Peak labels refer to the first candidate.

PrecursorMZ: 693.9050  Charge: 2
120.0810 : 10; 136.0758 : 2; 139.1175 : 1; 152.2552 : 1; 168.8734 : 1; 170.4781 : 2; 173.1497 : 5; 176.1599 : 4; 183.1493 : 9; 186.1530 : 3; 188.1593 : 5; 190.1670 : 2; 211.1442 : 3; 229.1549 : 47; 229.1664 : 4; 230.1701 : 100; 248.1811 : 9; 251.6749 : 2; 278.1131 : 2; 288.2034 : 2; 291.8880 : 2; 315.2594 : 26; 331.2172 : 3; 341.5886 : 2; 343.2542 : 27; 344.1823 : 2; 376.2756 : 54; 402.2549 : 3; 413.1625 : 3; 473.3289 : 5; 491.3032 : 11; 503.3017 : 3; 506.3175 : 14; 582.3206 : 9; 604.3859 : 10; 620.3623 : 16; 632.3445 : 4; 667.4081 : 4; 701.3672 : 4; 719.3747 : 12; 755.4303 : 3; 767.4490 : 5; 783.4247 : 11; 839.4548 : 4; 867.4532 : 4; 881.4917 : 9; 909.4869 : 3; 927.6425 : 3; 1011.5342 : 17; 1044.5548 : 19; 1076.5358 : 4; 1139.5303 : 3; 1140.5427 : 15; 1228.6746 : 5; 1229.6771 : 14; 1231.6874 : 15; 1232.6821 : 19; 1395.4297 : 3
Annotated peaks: 376.28 y1 | 491.30 y2 | 604.39 y3 | 767.45 y4 | 881.49 y5 | 1044.55 y6 | 343.25 b1 | 506.32 b2 | 620.36 b3 | 783.42 b4 | 1011.53 b6 | 315.26 a1 | 755.43 a4 | 136.08 Y immonium | 230.17 tag ion
Best candidate: (tmt)-LYNYLDK(tmt) [95%]
Mods: a TMT 6/10/11-plex tag on the N-terminus and a TMT 6/10/11-plex tag on K7
Theoretical neutral mass: 1385.7960 Da
Mass error: -0.4 ppm
Intensity explained: 56%
Bonds covered: 6 of 6
Observed mass: 1385.795 Da
Order not fixed by the main ion series: none

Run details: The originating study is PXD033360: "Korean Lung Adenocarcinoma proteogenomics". Biological source: Homo sapiens. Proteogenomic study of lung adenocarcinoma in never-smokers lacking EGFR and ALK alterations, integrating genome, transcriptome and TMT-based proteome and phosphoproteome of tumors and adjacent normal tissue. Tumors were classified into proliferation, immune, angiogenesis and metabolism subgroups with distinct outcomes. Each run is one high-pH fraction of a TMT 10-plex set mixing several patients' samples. Sample conditions: material: lung tissue; clinical group: never-smoker lung adenocarcinoma without EGFR or ALK alteration; extract: tryptic peptides, high-pH reversed-phase fraction, global proteome; fraction: 12. Protease for the digest: trypsin. Acquisition details: instrument Q Exactive, fragmentation HCD.